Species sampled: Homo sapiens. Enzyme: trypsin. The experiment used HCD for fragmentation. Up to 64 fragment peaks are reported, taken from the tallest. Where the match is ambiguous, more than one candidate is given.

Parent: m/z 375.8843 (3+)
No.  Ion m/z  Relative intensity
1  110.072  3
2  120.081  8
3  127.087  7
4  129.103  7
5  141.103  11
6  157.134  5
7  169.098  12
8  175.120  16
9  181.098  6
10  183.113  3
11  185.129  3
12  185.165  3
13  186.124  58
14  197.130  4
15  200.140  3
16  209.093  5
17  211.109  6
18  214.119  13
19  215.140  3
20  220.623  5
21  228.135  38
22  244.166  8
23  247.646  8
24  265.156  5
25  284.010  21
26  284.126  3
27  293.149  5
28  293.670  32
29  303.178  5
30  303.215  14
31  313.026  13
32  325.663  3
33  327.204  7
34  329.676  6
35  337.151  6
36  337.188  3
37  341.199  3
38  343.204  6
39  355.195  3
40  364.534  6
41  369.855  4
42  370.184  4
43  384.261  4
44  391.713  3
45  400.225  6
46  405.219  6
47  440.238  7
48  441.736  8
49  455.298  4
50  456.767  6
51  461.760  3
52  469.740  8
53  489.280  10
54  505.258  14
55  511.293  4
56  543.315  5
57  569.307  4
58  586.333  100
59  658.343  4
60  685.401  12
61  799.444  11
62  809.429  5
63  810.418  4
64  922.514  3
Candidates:
1. NVINVPGEKR (prob. 0.99)
Molecular formula: C48H84N16O15
Precursor mass error: +0.8 ppm
Matched intensity: 56%
Backbone bonds with an ion: 7 of 9
Source protein: Apoptosis-stimulating of p53 protein 1 (PPP1R13B, Q96KQ4)
Protein positions: 105-114
Species: Homo sapiens
Order not shown by the fragments: N1-V2, G7-E8
Ions assigned: 175.120 y1 | 186.124 a2 | 197.130 internal-VP | 200.140 internal-IN-CO | 214.119 b2 | 228.135 internal-IN | 284.126 internal-PGE | 293.670 y5++ | 303.215 y2 | 327.204 b3 | 343.204 y6++ | 391.713 y7-NH3++ | 400.225 y7++ | 456.767 y8++ | 489.280 y4 | 569.307 y5-NH3 | 586.333 y5 | 685.401 y6 | 799.444 y7